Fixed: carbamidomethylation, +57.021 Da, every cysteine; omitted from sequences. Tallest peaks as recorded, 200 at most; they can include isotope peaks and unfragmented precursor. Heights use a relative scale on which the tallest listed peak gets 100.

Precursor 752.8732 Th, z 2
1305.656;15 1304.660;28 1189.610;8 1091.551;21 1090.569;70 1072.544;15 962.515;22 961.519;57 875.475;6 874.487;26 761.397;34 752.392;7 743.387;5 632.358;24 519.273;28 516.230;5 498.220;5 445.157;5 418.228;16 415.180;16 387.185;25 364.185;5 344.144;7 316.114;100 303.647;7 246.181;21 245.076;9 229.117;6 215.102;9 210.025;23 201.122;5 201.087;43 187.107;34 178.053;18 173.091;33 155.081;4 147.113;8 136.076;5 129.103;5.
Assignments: 147.11 = y(1) +K, 246.18 = y(2) +V, 418.23 = y(4) +GD, 519.27 = y(5) +T, 632.36 = y(6) +L, 761.40 = y(7) +E, 874.49 = y(8) +L, 961.52 = y(9) +S, 1090.57 = y(10) +E, 1189.61 = y(11) +V, 1304.66 = y(12) +D, 201.09 = b(2) +AE, 316.11 = b(3) +D, 415.18 = b(4) +V, 129.10 = y(1)-H2O, 743.39 = y(7)-H2O, 1072.54 = y(10)-H2O, 173.09 = a(2), 387.19 = a(4), 187.11 = int DV-CO, 201.12 = int SL, 215.10 = int DV, 229.12 = int VE, 245.08 = int ED, 344.14 = int EDV, 962.52 = y(9) isotope, 1305.66 = y(12) isotope
Matches:
1. AEDVESLELTGDVK - firm
Elemental formula: C63H105N15O27; Calculated mass: 1503.7304 Da; Backbone bonds with an ion: 11 of 13; Source protein: Thioredoxin reductase (RAM_47960, A0A9R0P8I3); Organism: Amycolatopsis mediterranei

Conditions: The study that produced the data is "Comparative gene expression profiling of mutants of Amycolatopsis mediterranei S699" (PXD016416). Source organism: Amycolatopsis mediterranei S699. The sample: material: cells. The peptides come from proteins digested with trypsin. Data acquired on Q Exactive.